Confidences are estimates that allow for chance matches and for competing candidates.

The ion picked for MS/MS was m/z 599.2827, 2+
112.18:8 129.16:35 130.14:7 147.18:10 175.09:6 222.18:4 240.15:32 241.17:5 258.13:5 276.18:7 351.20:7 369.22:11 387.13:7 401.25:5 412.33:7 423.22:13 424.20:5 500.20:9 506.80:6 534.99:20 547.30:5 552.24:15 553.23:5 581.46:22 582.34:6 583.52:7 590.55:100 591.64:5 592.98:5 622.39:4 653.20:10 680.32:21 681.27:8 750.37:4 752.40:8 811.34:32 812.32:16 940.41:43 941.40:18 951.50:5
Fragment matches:
m/z 175.09: y1
m/z 240.15: b2-H2O
m/z 276.18: y2
m/z 369.22: b3-H2O
m/z 387.13: b3
m/z 423.22: y3
m/z 424.20: y3 M+1
m/z 500.20: b4-H2O
m/z 534.99: y8^2
m/z 552.24: y4
m/z 553.23: y4 M+1
m/z 590.55: precursor-H2O^2
m/z 680.32: y5
m/z 681.27: y5 M+1
m/z 811.34: y6
m/z 812.32: y6 M+1
m/z 940.41: y7
m/z 941.40: y7 M+1
Suggested sequence: EKEMQEFTR - very high
Modifications: none
Monoisotopic mass: 1196.5496 Da
Bond coverage: 8 of 8
Precursor neutral mass: 1196.551 Da
Residues the ladder does not order: none

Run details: Digestion was done with trypsin. How were the ions fragmented? By HCD. MS2 resolution: low (0.5 m/z tolerance).